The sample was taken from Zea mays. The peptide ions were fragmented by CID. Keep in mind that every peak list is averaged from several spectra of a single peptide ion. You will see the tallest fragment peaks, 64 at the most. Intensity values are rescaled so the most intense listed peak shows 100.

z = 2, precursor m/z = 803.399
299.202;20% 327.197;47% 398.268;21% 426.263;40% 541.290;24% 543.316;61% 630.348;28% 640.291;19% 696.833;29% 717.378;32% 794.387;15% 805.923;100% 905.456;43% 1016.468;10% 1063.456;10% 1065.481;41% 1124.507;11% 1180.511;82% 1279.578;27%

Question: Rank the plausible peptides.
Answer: GGVLVDC[+57.0215]TSSSPSLAR
Match confidence: firm, 99%

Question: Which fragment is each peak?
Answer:
| m/z | ion |
|---|---|
| 299.202 | a4 |
| 327.197 | b4 |
| 398.268 | a5 |
| 426.263 | b5 |
| 541.290 | b6 |
| 543.316 | y5 |
| 630.348 | y6 |
| 640.291 | y12^2+ |
| 696.833 | y13^2+ |
| 717.378 | y7 |
| 794.387 | p-H2O^2+ |
| 905.456 | y9 |
| 1063.456 | b11 |
| 1065.481 | y10 |
| 1180.511 | y11 |
| 1279.578 | y12 |